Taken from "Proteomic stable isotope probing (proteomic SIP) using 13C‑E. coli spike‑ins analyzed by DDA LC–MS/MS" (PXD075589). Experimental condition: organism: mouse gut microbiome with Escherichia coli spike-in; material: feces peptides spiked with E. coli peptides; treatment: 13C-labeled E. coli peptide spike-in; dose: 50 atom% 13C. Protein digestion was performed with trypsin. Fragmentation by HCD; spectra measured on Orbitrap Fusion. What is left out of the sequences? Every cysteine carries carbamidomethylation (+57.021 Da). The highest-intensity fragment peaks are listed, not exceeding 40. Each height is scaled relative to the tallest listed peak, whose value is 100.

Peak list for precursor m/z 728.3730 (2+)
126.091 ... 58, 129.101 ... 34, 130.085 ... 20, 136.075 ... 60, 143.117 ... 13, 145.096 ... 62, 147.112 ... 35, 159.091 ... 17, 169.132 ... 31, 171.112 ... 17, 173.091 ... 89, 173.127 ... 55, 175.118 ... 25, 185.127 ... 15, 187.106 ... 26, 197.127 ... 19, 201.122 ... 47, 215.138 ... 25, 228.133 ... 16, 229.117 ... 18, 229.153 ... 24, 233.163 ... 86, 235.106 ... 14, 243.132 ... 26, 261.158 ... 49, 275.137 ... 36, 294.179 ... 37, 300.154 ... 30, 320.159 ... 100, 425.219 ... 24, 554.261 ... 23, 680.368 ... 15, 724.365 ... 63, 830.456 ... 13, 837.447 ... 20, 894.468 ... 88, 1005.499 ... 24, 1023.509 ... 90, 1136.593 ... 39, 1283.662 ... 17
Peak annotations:
- y1 +K, 147.11
- y7, 830.46
- b2 +SL, 201.12
- y1-H2O, 129.10
- y1-NH3, 130.09
- a2, 173.13
- immonium Y, 136.08
What it could be:
#1 SLFDYAIQELEK, highly likely, 90%
Molecular formula: C67H102N14O22 | Monoisotopic mass: 1454.7293 Da | Share of listed intensity explained: 18% | Bonds covered: 3 of 11 | Measured neutral mass: 1454.731 Da